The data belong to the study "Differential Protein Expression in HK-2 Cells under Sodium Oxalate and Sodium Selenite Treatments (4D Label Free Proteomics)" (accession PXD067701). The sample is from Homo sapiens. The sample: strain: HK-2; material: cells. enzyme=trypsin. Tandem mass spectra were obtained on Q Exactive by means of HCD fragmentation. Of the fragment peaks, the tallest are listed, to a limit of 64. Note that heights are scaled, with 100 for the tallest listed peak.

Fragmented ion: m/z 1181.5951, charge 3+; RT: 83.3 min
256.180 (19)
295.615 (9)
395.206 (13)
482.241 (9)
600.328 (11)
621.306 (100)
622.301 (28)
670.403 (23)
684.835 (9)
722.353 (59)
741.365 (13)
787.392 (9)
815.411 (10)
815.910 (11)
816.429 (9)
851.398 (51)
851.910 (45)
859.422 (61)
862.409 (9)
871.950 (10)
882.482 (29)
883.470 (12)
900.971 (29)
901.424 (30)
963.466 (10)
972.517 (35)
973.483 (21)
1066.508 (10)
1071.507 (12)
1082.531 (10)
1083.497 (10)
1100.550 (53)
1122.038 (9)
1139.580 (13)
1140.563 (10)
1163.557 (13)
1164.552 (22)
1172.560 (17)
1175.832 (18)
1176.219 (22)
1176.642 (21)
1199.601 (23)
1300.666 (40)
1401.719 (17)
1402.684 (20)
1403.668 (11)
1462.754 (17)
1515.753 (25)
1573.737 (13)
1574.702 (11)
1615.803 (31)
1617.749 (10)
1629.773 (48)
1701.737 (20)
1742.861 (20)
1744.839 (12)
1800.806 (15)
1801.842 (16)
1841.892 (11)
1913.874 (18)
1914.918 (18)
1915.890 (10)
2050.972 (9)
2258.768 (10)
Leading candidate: VRPLGFPDQEC[Carbamidomethyl]C[Carbamidomethyl]IEVINNTTVQLHTPEGYR - high, 99%
PTMs: carbamidomethylation on C11 and carbamidomethylation on C12
Formula: C153H240N44O49S2
Intensity explained: 54%
Residues the ladder does not order: V1-R2, P3-F6, P7-D8, Q9-E10, C11-E14, Q22-L23, P26-E27, G28-R30
Peak identities: 621.306 (y_5) | 859.422 (y_7) | 722.353 (y_6) | 1100.550 (y_9) | 851.398 (b_14++) | 1629.773 (y_14) | 1300.666 (y_11) | 882.482 (b_8) | 1515.753 (y_13) | 670.403 (b_6) | 1199.601 (y_10) | 1742.861 (y_15) | 1402.684 (b_24-NH3++) | 256.180 (b_2) | 1401.719 (y_12) | 1172.560 (b_20++) | 1800.806 (b_15) | 1139.580 (b_10) | 395.206 (y_3) | 1163.557 (b_20-H2O++) | 1071.507 (b_18++) | 815.910 (y_14++ iso1) | 815.411 (y_14++) | 871.950 (y_15++) | 1082.531 (y_9-H2O) | 1122.038 (b_19++)